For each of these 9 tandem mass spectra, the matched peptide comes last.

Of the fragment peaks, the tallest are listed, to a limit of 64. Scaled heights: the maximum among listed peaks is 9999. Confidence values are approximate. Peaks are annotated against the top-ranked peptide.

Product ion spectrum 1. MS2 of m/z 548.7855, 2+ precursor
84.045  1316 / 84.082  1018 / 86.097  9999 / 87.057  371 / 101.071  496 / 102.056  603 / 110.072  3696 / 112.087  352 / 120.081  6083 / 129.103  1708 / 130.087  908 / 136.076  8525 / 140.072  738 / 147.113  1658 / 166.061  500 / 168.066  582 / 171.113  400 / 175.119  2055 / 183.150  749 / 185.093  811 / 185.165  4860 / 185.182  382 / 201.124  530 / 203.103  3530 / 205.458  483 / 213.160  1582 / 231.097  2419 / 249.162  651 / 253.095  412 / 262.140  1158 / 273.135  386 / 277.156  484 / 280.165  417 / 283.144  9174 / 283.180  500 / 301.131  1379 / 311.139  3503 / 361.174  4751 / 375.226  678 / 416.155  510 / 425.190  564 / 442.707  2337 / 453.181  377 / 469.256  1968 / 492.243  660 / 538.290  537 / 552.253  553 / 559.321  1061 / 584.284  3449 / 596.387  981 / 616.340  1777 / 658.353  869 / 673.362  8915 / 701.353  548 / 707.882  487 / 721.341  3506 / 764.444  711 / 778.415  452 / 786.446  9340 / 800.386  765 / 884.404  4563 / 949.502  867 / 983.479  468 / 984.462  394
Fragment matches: 175.119 y1 +R, 469.256 y3 +FF, 584.284 y4 +D, 721.341 y5 +H, 361.174 y5^2+, 884.404 y6 +Y, 442.707 y6^2+, 983.479 y7 +V, 492.243 y7^2+, 213.160 b2 +LV, 185.165 a2, 253.095 int HD, 273.135 int YH-28, 301.131 int YH, 416.155 int YHD, 86.097 immonium L/I, 110.072 immonium H, 112.087 immonium R-17, 120.081 immonium F, 136.076 immonium Y
Candidate sequences:
#1 LVYHDFFR [0.99]

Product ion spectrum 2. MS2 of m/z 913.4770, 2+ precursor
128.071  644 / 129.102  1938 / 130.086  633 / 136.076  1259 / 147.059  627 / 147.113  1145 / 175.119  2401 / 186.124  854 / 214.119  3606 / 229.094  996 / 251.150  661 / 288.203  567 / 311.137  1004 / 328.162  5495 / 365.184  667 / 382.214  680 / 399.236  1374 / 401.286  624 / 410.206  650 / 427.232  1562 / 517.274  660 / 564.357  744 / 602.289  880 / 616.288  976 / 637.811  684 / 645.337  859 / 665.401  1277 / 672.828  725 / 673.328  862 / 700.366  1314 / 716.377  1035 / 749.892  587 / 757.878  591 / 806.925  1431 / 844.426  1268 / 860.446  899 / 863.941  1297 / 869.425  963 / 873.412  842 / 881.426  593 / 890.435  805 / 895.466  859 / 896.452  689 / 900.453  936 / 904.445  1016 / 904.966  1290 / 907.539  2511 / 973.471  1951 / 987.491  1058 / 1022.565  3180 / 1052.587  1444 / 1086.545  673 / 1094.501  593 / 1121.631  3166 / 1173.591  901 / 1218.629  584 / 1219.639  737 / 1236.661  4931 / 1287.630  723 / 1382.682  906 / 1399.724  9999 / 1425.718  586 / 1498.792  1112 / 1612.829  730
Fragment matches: 175.119 y1 +R, 288.203 y2 +I, 401.286 y3 +L, 564.357 y4 +Y, 665.401 y5 +T, 907.539 y7 +NK, 1022.565 y8 +D, 1121.631 y9 +V, 1236.661 y10 +D, 1399.724 y11 +Y, 700.366 y11^2+, 1498.792 y12 +V, 749.892 y12^2+, 1612.829 y13 +N, 806.925 y13^2+, 863.941 y14^2+ +N, 214.119 b2 +VN, 328.162 b3 +N, 427.232 b4 +V, 1219.639 y10-17, 1382.682 y11-17, 311.137 b3-17, 410.206 b4-17, 186.124 a2, 399.236 a4, 904.966 precursor-17^2+, 229.094 int NN, 136.076 immonium Y
Candidate sequences:
#1 VNNVYDVDNKTYLIR [0.99]

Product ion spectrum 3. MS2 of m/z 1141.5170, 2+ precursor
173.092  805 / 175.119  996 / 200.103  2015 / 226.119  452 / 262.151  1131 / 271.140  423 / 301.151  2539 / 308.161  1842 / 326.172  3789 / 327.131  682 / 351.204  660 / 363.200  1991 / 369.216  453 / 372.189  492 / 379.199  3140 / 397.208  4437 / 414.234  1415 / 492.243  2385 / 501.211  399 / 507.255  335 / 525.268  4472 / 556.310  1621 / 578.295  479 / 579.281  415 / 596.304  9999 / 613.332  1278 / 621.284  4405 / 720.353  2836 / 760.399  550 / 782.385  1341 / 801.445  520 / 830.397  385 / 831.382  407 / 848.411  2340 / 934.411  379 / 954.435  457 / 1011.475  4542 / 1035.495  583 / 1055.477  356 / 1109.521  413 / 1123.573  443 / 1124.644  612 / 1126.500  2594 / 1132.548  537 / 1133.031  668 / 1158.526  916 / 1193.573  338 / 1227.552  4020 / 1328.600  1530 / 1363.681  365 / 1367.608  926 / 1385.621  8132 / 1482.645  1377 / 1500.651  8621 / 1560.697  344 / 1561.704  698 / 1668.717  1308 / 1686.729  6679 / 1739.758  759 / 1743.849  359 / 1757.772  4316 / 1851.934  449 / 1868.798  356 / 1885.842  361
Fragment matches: 175.119 y1 +R, 262.151 y2 +S, 363.200 y3 +T, 492.243 y4 +E, 621.284 y5 +E, 720.353 y6 +V, 848.411 y7 +Q, 1011.475 y8 +Y, 1126.500 y9 +D, 1227.552 y10 +T, 1328.600 y11 +T, 1385.621 y12 +G, 1500.651 y13 +D, 1686.729 y14 +W, 1757.772 y15 +A, 326.172 b3 +[Gln->pyro-Glu]-QIT, 397.208 b4 +A, 525.268 b5 +Q, 596.304 b6 +A, 782.385 b7 +W, 954.435 b9 +DG, 1055.477 b10 +T, 830.397 y7-18, 831.382 y7-17, 1367.608 y12-18, 1482.645 y13-18, 1668.717 y14-18, 1739.758 y15-18, 1868.798 y16-17, 934.411 y16-18^2+, 308.161 b3-18, 379.199 b4-18, 507.255 b5-18, 578.295 b6-18, 579.281 b6-17, 369.216 a4, 173.092 int TA, 200.103 int AQ, 271.140 int AQA, 301.151 int TAQ, 372.189 int TAQA, 414.234 int ITAQ, 501.211 int QAWD
Candidate sequences:
#1 [Gln->pyro-Glu]-QITAQAWDGTTDYQVEETSR [0.99]

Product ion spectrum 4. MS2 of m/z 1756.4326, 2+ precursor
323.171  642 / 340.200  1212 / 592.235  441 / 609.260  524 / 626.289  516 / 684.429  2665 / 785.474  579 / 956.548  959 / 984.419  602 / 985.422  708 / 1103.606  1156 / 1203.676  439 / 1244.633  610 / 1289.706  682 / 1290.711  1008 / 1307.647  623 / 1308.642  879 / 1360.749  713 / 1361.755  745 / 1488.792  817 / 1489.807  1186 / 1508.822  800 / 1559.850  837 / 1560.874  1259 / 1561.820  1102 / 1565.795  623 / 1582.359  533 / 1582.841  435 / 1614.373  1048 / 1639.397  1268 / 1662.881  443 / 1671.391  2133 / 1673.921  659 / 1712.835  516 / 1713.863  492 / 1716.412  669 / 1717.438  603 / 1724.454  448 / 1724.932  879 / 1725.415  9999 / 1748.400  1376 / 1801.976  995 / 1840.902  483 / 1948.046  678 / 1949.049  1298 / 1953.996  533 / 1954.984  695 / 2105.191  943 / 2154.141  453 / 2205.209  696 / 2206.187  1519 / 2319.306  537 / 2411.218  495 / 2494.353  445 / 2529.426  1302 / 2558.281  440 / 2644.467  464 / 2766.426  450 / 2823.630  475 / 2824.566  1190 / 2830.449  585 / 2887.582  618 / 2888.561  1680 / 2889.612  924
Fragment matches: 684.429 y6, 785.474 y7 +T, 956.548 y9 +GN, 1103.606 y10 +F, 1289.706 y12 +SV, 1360.749 y13 +A, 1488.792 y15 +GA, 1559.850 y16 +A, 1948.046 y20, 2205.209 y23 +TGV, 626.289 b6, 984.419 b9 +PM[Oxidation]N, 1307.647 b12 +PLI, 609.260 b6-17, 985.422 b9 isotope, 1290.711 y12 isotope, 1308.642 b12 isotope, 1361.755 y13 isotope, 1489.807 y15 isotope, 1949.049 y20 isotope
Candidate sequences:
#1 GDNPNKPM[Oxidation]NPLITGVFGAIAGAASVFGNTPLDVIK [0.90]

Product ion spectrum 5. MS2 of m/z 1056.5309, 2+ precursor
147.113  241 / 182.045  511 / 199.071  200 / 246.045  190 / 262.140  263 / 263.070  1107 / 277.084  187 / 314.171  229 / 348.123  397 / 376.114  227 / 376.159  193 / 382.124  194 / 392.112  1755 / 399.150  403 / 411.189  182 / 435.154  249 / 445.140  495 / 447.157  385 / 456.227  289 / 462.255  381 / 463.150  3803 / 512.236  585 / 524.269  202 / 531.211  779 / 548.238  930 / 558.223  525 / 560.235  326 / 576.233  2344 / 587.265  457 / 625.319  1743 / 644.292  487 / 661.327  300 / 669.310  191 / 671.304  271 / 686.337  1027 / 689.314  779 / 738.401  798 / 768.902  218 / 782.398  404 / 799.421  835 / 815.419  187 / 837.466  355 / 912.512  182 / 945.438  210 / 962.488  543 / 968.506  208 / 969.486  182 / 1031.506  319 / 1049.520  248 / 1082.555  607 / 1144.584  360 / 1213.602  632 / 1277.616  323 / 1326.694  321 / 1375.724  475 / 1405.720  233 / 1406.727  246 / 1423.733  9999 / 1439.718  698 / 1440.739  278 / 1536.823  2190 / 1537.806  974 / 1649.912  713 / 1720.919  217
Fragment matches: 147.113 y1 +K, 262.140 y2 +D, 462.255 y4 +SI, 625.319 y5 +Y, 738.401 y6 +I, 837.466 y7 +V, 968.506 y8 +M, 1082.555 y9 +N, 1213.602 y10 +M, 1326.694 y11 +L, 1423.733 y12 +P, 1536.823 y13 +L, 768.902 y13^2+, 1649.912 y14 +L, 1720.919 y15 +A, 263.070 b2 +DM[Oxidation], 392.112 b3 +E, 463.150 b4 +A, 576.233 b5 +L, 689.314 b6 +L, 1405.720 y12-18, 1406.727 y12-17, 199.071 b2-64, 399.150 b4-64, 445.140 b4-18, 512.236 b5-64, 558.223 b5-18, 671.304 b6-18, 435.154 a4, 548.238 a5, 661.327 a6, 277.084 int M[Oxidation]E, 314.171 int EAL, 348.123 int M[Oxidation]EA, 456.227 int PLMN, 587.265 int PLMNM, 686.337 int PLMNMV
Candidate sequences:
#1 DM[Oxidation]EALLPLMNMVIYSIDK [0.99]

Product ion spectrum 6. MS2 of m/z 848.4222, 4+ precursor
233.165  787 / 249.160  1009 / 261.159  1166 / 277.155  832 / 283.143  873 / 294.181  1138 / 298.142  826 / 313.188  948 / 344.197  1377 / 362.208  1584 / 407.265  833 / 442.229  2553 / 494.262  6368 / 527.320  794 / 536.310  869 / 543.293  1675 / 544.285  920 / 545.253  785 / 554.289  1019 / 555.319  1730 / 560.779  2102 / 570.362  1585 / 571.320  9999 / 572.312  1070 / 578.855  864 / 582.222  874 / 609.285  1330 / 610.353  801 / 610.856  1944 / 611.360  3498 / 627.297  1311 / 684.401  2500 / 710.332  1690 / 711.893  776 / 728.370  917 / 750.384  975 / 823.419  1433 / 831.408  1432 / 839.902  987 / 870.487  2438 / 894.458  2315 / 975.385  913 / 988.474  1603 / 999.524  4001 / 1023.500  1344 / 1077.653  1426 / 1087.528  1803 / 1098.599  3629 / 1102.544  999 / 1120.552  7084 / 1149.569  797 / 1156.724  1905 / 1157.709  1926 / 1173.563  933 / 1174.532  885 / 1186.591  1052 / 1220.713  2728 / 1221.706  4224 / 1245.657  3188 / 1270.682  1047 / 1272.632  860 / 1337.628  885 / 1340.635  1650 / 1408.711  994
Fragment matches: 494.262 y4, 609.285 y5 +D, 710.332 y6 +T, 823.419 y7 +L, 894.458 y8 +A, 1023.500 y9 +E, 1120.552 y10 +P, 560.779 y10^2+, 1340.635 y12 +GY, 283.143 b3 +GQP, 728.370 b8, 1173.563 b13, 1272.632 b14 +V, 1102.544 y10-18, 298.142 int PEA, 543.293 int PFGAAV, 627.297 int PEALTD
Candidate sequences:
#1 GQPFGAAVSTAGEVVFQTGM[Oxidation]VGYPEALTDPSYK [0.90]

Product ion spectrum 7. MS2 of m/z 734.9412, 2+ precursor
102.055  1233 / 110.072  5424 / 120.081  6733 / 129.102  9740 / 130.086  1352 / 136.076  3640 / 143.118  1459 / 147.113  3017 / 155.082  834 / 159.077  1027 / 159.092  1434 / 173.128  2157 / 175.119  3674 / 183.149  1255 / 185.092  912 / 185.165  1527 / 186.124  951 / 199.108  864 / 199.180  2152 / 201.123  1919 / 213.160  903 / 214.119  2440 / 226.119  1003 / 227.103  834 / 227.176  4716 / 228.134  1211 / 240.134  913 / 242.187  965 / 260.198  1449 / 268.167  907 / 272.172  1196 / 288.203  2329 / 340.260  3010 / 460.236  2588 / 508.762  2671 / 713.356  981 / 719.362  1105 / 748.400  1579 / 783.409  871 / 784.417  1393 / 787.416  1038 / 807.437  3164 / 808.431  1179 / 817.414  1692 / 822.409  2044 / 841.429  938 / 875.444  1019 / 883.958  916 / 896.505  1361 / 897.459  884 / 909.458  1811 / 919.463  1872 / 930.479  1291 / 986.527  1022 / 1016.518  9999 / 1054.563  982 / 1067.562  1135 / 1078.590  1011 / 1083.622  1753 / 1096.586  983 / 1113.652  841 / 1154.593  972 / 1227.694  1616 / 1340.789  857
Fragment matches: 147.113 y1 +K, 260.198 y2 +L, 1113.652 y9, 1227.694 y10 +N, 1340.789 y11 +L, 242.187 b2 +KL, 783.409 b6, 896.505 b7 +L, 1096.586 b9 +IS, 129.102 y1-18, 130.086 y1-17, 1078.590 b9-18, 136.076 immonium Y
Candidate sequences:
#1 KLNYTYLISILK [0.90]

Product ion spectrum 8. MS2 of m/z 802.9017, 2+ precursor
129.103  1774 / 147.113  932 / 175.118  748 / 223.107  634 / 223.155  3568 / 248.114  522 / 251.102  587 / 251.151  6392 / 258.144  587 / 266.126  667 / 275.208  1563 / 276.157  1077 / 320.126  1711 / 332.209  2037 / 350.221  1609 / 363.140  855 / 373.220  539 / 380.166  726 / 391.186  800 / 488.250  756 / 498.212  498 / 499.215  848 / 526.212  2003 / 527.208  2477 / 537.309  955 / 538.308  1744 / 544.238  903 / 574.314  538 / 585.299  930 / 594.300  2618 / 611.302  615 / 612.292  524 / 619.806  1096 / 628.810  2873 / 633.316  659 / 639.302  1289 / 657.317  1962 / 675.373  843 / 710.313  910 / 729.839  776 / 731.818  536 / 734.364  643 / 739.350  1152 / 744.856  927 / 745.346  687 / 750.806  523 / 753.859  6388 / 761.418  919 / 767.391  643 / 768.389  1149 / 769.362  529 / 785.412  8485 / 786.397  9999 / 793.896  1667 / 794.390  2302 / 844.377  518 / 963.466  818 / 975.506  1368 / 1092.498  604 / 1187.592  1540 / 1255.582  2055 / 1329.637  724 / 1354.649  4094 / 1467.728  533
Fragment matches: 147.113 y1 +K, 276.157 y2 +E, 391.186 y3 +D, 633.316 y5 +NK, 761.418 y6 +K, 963.466 y8 +SD, 1092.498 y9 +E, 1255.582 y10 +Y, 1354.649 y11 +V, 1467.728 y12 +L, 734.364 y12^2+, 251.151 b2 +HL, 350.221 b3 +V, 844.377 b7, 1329.637 b11, 729.839 b12^2+ +E, 129.103 y1-18, 258.144 y2-18, 332.209 b3-18, 223.155 a2, 793.896 precursor-18^2+, 794.390 precursor-17^2+
Candidate sequences:
#1 HLVYESDKNKDEK [0.99]

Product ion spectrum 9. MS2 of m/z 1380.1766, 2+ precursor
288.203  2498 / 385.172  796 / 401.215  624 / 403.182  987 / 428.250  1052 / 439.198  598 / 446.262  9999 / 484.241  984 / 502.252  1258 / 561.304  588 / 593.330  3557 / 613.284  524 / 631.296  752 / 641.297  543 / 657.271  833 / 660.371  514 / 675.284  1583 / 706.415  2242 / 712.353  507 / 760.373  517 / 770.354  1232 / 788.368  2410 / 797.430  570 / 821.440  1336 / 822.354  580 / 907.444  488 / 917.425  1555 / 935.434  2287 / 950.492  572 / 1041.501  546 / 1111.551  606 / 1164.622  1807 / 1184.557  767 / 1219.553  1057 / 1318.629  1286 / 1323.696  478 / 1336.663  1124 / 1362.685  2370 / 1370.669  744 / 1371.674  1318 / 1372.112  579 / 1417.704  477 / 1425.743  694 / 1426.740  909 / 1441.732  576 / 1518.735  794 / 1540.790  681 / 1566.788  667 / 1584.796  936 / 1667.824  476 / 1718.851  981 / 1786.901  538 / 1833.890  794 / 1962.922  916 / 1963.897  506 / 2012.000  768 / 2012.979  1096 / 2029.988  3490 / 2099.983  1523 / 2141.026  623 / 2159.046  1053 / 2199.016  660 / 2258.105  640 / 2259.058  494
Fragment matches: 401.215 y3 +PER, 1219.553 y9, 1318.629 y10 +V, 1518.735 y12 +TV, 1718.851 y14 +SL, 1833.890 y15 +D, 1962.922 y16 +E, 2099.983 y17 +H, 561.304 b5, 660.371 b6 +V, 797.430 b7 +H, 1041.501 b9 +ED, 1441.732 b13, 1540.790 b14 +V, 1371.674 precursor-17^2+
Candidate sequences:
#1 GFIKDVHEDSLTVVFENNWQPER [0.90]

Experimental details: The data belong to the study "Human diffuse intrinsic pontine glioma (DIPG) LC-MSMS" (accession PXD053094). This sample is of Homo sapiens origin. The study examines how H3.3K27M oncohistones drive CREB5/ID1 expression to sustain stem-like states in diffuse intrinsic pontine glioma cells, and how CREB5 cooperates with BRG1. Flag-tag immunoprecipitation coupled with mass spectrometry was used to identify interaction partners of a Flag-tagged bait, compared with an empty-vector control. Sample conditions: material: anti-Flag immunoprecipitate from whole-cell lysate; extract: Flag affinity pull-down, SDS-PAGE gel bands. For digestion, trypsin was used. Data were collected with HCD fragmentation on Q Exactive HF.